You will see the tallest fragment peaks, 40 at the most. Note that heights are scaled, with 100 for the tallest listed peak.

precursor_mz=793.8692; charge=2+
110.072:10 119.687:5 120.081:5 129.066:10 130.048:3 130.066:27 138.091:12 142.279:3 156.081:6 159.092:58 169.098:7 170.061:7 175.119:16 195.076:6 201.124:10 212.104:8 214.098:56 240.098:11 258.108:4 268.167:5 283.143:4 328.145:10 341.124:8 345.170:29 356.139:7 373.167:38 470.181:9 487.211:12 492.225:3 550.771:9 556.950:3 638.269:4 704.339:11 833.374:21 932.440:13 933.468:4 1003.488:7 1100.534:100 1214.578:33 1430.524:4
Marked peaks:
mz,ion
159.092,immonium W
169.098,internal PA
175.119,y1
212.104,internal NP
268.167,internal PAV
283.143,internal NPA
345.170,a2
373.167,b2
470.181,b3-NH3
487.211,b3
550.771,y10++
638.269,b5-NH3
704.339,y6
833.374,y7
932.440,y8
1003.488,y9
1100.534,y10
1214.578,y11
Call: WWNPAVENQATDR - 99%
Molecular formula: C70H99N21O22
Theoretical neutral mass: 1585.7274 Da
Mass error: -2.2 ppm
Explained intensity: 64%
Bond coverage: 7 of 12
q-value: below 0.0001
Taxon: Bacillus subtilis
Precursor neutral mass: 1585.724 Da
Residues whose order the peaks leave open: N8-D12

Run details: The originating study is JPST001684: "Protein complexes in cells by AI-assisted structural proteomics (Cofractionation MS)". The sample is from Bacillus subtilis subsp. subtilis str. 168. Sample conditions: strain: 168. The proteins were cleaved with trypsin. Which instrument? Q Exactive.